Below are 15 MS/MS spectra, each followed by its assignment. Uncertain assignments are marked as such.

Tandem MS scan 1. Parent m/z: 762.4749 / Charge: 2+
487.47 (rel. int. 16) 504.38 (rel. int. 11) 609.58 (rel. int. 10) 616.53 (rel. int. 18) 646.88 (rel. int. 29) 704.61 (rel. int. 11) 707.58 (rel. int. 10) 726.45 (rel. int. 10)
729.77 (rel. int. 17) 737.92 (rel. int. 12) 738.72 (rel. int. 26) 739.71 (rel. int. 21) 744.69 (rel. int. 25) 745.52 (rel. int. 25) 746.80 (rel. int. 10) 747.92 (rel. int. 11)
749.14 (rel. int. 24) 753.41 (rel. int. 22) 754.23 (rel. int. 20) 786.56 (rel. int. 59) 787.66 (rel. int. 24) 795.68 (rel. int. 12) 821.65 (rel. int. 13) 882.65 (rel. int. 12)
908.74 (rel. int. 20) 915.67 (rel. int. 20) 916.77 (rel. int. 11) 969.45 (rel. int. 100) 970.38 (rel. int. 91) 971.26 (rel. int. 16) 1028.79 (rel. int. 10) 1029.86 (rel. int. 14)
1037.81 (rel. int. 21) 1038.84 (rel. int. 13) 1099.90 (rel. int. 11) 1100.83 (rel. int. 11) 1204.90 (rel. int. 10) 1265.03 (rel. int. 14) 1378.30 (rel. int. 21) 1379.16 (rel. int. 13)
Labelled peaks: 487.47 y4, 616.53 y5 +E, 786.56 y7 +GL, 915.67 y8 +E, 1028.79 y9 +L, 1099.90 y10 +A, 609.58 b6, 738.72 b7 +E, 795.68 b8 +G, 908.74 b9 +L, 1037.81 b10 +E, 1265.03 b12 +NI, 787.66 y7 iso1, 916.77 y8 iso1, 1038.84 b10 iso1
Sequence: IIVVALEGLENILK (confidence 99%)
Theoretical neutral mass: 1522.9334 Da

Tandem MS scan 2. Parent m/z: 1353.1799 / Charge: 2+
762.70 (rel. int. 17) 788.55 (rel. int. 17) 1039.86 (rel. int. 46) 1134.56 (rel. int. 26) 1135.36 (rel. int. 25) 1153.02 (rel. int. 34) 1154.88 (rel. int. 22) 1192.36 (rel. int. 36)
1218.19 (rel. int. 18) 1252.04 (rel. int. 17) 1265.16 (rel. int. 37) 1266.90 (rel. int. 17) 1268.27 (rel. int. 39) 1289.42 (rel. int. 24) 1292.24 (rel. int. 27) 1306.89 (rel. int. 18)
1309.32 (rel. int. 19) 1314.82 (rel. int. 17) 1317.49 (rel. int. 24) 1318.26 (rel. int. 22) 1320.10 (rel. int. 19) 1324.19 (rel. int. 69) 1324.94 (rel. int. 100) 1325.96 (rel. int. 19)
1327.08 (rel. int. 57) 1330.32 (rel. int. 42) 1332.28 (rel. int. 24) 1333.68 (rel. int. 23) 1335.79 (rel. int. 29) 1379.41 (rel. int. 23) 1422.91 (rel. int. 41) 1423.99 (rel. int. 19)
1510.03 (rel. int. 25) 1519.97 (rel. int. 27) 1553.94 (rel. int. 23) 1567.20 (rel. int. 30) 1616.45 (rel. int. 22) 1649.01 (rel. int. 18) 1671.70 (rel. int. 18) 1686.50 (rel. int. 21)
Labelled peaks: 762.70 y6, 1039.86 y8 +NY, 1153.02 y9 +L, 1252.04 y10 +V, 1510.03 y12 +EE, 1324.94 y24(2+), 1553.94 b16, 1649.01 b17-18
Sequence: GNPVGTIAANDSVEEVLNYNQVFVR (confidence 90%)
Theoretical neutral mass: 2704.3457 Da
From protein: Alkaline/neutral invertase (SELMODRAFT_163303, D8TEN5)

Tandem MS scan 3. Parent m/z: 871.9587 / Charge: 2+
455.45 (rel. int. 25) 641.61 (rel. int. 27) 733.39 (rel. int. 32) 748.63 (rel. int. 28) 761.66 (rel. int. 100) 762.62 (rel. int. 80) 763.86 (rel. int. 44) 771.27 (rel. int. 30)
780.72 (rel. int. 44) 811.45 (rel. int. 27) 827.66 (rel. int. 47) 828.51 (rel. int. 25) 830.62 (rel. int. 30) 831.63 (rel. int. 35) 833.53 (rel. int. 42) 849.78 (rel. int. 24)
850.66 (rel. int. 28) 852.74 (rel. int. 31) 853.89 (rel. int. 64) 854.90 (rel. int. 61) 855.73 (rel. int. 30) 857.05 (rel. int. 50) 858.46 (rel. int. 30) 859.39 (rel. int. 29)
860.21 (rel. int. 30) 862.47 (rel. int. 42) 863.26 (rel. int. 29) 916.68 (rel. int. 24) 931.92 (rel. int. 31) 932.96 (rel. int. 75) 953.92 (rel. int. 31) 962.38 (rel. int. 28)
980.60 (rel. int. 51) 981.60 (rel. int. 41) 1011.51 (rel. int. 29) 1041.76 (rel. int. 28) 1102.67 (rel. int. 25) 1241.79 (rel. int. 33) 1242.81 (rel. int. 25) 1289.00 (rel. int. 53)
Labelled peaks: 455.45 y4, 1041.76 y9, 916.68 b9, 1102.67 b10 +W
Sequence: AAFLGLETLWEGPPNK (confidence 90%)
Theoretical neutral mass: 1741.9039 Da
From protein: Protein kinase domain-containing protein (SELMODRAFT_174753, D8RVV4)

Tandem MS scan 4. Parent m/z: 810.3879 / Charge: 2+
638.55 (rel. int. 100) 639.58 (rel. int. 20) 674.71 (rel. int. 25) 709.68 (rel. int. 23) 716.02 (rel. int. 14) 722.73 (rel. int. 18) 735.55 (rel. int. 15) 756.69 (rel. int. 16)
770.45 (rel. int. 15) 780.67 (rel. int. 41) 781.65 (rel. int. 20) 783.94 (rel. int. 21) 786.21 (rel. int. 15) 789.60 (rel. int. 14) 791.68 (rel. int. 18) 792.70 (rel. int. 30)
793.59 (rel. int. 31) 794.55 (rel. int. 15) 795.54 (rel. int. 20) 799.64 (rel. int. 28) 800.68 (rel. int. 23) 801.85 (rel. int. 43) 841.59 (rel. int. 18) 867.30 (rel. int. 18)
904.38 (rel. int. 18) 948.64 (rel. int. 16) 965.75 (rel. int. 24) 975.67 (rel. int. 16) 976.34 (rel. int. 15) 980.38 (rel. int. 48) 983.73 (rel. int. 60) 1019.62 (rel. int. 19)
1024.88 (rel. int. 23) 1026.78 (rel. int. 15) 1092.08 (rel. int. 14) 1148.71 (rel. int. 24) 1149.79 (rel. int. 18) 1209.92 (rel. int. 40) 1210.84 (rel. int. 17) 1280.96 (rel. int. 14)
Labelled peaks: 791.68 y7, 1019.62 y9 +DL, 1148.71 y10 +E, 801.85 prec-18(2+), 1149.79 y10 iso1
Sequence: LSSALEDLDVEGDEK (confidence 90%)
Theoretical neutral mass: 1618.7574 Da

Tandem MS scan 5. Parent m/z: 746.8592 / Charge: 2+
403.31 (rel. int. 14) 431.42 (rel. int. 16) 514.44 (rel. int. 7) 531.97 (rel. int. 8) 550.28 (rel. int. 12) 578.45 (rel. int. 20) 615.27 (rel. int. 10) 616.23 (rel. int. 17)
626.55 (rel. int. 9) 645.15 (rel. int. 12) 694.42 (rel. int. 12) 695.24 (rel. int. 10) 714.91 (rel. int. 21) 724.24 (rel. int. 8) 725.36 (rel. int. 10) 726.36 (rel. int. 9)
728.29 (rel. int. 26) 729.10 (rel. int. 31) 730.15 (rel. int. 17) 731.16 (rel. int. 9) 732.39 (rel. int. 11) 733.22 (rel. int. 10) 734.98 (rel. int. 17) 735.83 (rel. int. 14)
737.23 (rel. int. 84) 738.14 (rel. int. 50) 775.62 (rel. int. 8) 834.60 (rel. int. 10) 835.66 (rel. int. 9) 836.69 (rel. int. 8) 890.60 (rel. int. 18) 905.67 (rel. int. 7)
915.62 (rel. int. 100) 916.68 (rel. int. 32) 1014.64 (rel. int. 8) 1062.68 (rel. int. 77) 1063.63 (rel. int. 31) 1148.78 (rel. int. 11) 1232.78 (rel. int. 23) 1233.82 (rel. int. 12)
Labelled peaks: 915.62 y8, 1062.68 y9 +F, 531.97 y9(2+), 1232.78 y11 +GI, 431.42 b4, 578.45 b5 +F, 1148.78 b10, 403.31 a4, 916.68 y8 iso1, 1063.63 y9 iso1, 1233.82 y11 iso1
Sequence: LM(+15.99)GIFPNDDEVAR (confidence 90%)
Theoretical neutral mass: 1491.7028 Da
From protein: NADH-ubiquinone oxidoreductase 21kDa subunit N-terminal domain-containing protein (SELMODRAFT_229708, D8TAT4)

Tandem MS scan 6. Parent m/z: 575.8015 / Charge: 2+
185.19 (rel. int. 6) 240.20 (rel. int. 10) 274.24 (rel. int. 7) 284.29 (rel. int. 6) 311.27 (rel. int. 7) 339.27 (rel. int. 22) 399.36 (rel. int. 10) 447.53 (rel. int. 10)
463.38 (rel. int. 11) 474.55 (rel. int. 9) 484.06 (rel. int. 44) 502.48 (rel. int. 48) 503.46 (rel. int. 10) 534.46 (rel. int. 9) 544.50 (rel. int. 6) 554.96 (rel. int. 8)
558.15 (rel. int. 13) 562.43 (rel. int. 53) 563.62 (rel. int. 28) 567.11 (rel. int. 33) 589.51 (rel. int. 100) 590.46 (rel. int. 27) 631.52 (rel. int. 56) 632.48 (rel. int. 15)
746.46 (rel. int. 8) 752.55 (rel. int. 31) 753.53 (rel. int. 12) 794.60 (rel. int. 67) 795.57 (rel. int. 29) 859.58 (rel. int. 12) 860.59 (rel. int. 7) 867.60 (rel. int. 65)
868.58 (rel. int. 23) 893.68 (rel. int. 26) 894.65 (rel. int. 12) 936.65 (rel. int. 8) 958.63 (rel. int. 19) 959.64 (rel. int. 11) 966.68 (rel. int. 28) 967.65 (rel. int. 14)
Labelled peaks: 589.51 y5, 752.55 y6 +Y, 867.60 y7 +D, 966.68 y8 +V, 484.06 y8(2+), 185.19 b2 +AL, 284.29 b3 +V, 399.36 b4 +D, 562.43 b5 +Y, 544.50 b5-18, 958.63 b9-18, 534.46 a5, 567.11 prec-18(2+), 590.46 y5 iso1, 753.53 y6 iso1, 868.58 y7 iso1, 959.64 b9-18 iso1, 967.65 y8 iso1
Sequence: ALVDYPGM(+15.99)IR (confidence 90%)
Theoretical neutral mass: 1149.5852 Da
From protein: Large ribosomal subunit protein eL14 domain-containing protein (SELMODRAFT_171836, D8QRX7)

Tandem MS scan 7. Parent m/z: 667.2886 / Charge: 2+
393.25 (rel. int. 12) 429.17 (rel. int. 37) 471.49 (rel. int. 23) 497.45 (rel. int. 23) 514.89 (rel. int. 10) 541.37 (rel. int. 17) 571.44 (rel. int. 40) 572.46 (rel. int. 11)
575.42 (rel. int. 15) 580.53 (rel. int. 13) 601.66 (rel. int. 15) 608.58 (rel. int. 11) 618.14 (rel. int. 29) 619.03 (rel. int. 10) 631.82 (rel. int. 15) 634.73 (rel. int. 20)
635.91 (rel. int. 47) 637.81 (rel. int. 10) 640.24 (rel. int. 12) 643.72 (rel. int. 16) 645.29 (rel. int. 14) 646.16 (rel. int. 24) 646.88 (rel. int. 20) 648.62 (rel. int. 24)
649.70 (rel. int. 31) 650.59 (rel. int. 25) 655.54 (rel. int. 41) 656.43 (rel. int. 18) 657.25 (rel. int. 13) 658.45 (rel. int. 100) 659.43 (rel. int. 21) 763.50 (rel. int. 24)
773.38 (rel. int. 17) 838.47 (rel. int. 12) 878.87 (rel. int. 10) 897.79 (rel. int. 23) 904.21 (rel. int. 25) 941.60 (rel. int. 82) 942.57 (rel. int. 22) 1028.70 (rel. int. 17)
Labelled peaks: 571.44 y5, 773.38 y7 +SD, 941.60 y9 +PA, 471.49 y9(2+), 1028.70 y10 +S, 514.89 y10(2+), 580.53 y11(2+) +M, 393.25 b4, 648.62 b7 +PAS, 763.50 b8 +D, 658.45 prec-18(2+), 572.46 y5 iso1, 942.57 y9 iso1
Sequence: SSMSPASDPSPDR (confidence 99%)
Theoretical neutral mass: 1332.5616 Da

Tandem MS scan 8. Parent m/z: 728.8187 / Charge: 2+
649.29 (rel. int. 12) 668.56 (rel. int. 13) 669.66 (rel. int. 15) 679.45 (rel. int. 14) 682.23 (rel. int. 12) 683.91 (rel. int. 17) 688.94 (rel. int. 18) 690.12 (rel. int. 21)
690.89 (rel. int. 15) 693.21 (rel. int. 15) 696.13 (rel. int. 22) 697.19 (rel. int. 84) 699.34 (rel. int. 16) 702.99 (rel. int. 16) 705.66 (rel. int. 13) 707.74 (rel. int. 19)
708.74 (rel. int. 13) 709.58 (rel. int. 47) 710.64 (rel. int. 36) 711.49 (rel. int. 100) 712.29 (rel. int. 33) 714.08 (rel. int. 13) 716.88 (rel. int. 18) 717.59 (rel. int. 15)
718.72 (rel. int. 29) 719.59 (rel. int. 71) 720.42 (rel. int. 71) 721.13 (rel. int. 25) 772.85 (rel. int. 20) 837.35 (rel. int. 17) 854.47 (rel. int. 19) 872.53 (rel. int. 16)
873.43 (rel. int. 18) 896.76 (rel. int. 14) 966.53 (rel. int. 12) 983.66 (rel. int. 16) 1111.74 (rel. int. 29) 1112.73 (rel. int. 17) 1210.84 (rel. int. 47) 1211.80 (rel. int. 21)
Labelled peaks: 668.56 y6, 854.47 y8 +DA, 983.66 y9 +E, 1111.74 y10 +Q, 1210.84 y11 +V, 718.72 b6, 872.53 b8-18, 719.59 prec-18(2+), 1112.73 y10 iso1, 1211.80 y11 iso1
Sequence: VM(+15.99)VQEDATDM(+15.99)ASK (confidence 99%)
Theoretical neutral mass: 1455.6221 Da

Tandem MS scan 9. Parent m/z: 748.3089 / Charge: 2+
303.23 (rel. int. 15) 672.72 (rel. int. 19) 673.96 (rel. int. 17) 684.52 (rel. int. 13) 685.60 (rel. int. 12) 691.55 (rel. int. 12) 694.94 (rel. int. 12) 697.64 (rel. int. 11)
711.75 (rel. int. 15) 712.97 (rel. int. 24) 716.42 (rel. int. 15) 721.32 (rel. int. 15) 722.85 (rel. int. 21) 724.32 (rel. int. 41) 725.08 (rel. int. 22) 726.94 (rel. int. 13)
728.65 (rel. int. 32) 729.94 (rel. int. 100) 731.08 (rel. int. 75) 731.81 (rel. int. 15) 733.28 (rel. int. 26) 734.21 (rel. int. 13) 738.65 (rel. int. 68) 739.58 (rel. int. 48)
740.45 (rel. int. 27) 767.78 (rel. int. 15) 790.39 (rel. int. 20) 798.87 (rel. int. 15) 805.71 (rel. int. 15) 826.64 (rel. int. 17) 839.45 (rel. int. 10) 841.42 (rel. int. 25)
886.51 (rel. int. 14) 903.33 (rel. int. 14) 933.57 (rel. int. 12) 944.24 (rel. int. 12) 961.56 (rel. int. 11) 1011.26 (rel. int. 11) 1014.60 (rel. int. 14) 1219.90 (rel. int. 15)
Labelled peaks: 303.23 y2 +QR, 733.28 y6, 790.39 y7 +G, 961.56 y9 +GN, 716.42 y6-17, 886.51 y8-18, 734.21 y6 iso1
Sequence: M(+15.99)ESGNGNGDSEVQR (confidence 90%)
Theoretical neutral mass: 1494.6005 Da

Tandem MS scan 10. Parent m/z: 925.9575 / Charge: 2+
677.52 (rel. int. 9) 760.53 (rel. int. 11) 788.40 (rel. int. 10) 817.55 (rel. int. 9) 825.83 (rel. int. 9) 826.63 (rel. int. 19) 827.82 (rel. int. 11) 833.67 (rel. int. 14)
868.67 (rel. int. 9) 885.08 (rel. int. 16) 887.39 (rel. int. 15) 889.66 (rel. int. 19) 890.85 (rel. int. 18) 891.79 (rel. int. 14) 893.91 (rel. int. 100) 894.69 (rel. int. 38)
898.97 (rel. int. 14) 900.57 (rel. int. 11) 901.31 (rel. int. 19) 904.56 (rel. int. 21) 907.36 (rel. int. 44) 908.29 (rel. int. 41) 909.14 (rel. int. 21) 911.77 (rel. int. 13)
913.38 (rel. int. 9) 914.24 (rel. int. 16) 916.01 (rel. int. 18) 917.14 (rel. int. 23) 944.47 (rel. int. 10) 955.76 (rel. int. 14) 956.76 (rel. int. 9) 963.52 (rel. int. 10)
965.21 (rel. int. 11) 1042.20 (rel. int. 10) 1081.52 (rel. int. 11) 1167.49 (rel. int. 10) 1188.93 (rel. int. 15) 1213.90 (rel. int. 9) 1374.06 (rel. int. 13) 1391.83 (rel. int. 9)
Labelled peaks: 1188.93 b11, 1374.06 b13 +GQ, 833.67 b7 or y8, 917.14 prec-18(2+)
Sequence: (-17.03)-QTLQEHLQGAVGQPM(+15.99)SK (confidence 90%)
Theoretical neutral mass: 1849.8992 Da

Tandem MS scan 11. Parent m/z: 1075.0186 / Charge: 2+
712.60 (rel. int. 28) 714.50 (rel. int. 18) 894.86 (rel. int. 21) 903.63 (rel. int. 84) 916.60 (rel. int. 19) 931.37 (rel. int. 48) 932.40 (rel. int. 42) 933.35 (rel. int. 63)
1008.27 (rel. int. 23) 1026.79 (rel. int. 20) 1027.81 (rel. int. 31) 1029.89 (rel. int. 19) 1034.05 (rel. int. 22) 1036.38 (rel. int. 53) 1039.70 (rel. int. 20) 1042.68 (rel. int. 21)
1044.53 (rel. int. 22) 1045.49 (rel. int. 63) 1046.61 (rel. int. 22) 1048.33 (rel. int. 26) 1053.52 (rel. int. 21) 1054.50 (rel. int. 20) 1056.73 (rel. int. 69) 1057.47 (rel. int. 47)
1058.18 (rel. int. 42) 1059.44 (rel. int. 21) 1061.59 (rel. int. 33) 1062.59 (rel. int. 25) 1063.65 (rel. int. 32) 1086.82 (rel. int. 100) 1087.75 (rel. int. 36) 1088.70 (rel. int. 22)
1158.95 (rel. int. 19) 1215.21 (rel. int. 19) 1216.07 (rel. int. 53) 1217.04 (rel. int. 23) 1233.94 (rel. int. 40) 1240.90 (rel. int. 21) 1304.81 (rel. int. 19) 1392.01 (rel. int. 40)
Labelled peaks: 1086.82 y10, 1233.94 y11 +F, 1392.01 y13 +GT, 903.63 y17(2+), 916.60 b9, 1063.65 b10 +F, 1304.81 a13, 1087.75 y10 iso1
Sequence: DLDPESTGTFPATLAELTDR (confidence 60%); or none of these (confidence 40%)

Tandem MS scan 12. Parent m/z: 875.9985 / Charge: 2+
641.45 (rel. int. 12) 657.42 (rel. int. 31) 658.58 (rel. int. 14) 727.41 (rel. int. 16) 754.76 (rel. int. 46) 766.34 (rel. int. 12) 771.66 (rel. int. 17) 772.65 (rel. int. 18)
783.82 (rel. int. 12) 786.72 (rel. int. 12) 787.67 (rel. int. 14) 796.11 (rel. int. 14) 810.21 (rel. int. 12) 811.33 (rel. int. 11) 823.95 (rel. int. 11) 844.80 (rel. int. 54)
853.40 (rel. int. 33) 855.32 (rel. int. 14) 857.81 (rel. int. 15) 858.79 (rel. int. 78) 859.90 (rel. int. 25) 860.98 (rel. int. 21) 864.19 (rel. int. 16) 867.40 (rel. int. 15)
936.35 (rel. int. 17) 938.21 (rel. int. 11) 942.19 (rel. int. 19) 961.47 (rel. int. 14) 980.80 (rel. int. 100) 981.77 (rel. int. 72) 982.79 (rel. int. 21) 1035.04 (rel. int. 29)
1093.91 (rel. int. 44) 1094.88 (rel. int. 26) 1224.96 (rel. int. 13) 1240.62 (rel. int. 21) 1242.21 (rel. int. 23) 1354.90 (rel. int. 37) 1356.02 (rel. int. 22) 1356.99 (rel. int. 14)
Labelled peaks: 657.42 y5, 980.80 y8 +PLL, 1093.91 y9 +L, 1354.90 y11 +NF, 658.58 b6, 771.66 b7 +L, 641.45 b6-17, 867.40 prec-18(2+), 1356.02 y11 iso1
Sequence: ALLVNFLPLLEAYM(+15.99)K (confidence 99%)
Theoretical neutral mass: 1749.9739 Da

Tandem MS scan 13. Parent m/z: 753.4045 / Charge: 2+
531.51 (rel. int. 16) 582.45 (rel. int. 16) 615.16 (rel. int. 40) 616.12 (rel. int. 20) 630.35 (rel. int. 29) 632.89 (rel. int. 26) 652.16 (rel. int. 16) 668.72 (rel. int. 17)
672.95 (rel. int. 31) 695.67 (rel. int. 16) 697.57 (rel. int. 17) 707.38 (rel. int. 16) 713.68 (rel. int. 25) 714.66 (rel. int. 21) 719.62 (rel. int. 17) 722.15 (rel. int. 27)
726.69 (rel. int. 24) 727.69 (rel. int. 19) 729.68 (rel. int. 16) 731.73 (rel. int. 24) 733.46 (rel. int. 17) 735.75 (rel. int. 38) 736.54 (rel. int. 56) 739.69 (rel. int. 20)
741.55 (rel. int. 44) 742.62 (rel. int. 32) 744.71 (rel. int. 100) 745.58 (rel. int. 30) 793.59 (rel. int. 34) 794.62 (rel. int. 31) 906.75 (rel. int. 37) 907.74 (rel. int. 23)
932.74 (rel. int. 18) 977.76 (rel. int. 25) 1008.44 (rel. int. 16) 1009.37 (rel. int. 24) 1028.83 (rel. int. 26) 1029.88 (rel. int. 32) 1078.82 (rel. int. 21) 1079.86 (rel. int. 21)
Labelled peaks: 531.51 y4, 793.59 y6 +YV, 906.75 y7 +L, 977.76 y8 +A, 1078.82 y9 +T, 668.72 y12(2+) +EGA, 713.68 b8, 582.45 b7-18, 744.71 prec-18(2+), 907.74 y7 iso1
Sequence: VAEGATALYVDQIR (confidence 99%)
Theoretical neutral mass: 1504.7886 Da

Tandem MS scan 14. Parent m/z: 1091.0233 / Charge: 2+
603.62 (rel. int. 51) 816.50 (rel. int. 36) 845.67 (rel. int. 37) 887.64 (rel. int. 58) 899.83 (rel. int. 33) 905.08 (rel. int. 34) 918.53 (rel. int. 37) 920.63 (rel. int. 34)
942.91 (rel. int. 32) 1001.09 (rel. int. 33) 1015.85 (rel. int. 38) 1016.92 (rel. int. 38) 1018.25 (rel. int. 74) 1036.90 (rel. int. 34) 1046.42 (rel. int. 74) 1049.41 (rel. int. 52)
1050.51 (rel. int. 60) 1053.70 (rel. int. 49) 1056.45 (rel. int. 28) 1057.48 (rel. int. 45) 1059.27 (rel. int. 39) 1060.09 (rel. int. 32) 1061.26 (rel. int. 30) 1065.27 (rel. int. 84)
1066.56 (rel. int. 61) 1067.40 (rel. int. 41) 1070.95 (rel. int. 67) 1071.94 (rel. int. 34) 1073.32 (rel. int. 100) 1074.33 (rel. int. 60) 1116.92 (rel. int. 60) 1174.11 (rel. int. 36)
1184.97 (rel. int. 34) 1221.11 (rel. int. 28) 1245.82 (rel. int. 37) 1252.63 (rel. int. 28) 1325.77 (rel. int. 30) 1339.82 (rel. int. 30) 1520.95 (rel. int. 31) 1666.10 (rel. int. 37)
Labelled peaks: 603.62 y6, 887.64 y9 +GNI, 1015.85 y11 +GA, 1116.92 y12 +T, 1245.82 y13 +E, 1520.95 y16 +STS
Sequence: FGGALAGSSTSETGAGNIGWAGGR (confidence 90%)
Theoretical neutral mass: 2180.0247 Da

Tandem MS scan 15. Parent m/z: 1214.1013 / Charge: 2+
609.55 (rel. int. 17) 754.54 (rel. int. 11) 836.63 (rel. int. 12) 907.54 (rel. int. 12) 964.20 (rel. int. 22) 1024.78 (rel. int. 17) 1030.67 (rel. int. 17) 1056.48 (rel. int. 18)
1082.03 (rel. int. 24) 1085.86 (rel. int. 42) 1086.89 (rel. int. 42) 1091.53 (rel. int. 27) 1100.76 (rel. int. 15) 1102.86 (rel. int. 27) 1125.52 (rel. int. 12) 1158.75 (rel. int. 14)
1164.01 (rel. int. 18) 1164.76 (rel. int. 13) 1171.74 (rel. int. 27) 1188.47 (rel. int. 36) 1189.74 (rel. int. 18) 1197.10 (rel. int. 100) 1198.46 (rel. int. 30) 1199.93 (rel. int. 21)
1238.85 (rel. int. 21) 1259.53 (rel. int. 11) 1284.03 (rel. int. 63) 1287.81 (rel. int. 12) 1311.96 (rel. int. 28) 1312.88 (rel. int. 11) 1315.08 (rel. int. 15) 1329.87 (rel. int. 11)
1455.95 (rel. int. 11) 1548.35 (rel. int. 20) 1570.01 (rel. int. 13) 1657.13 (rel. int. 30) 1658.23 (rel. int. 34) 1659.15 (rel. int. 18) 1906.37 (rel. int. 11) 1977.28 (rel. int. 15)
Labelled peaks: 609.55 y5, 1085.86 y9, 1198.46 y10 +I, 1311.96 y11 +L, 1570.01 y13 +EE, 1657.13 y14 +S, 1977.28 b18, 754.54 b7-17, 1312.88 y11 iso1, 1658.23 y14 iso1
Sequence: LSDVENLSEELIDDFVSAYLR (confidence 90%)
Theoretical neutral mass: 2426.1853 Da

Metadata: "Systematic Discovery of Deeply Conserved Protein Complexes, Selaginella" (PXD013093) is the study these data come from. The material is from Selaginella moellendorffii. The proteins underwent trypsin digestion. MS used: Orbitrap Fusion Lumos. Fragments were measured at unit resolution, so match them within 0.5 m/z.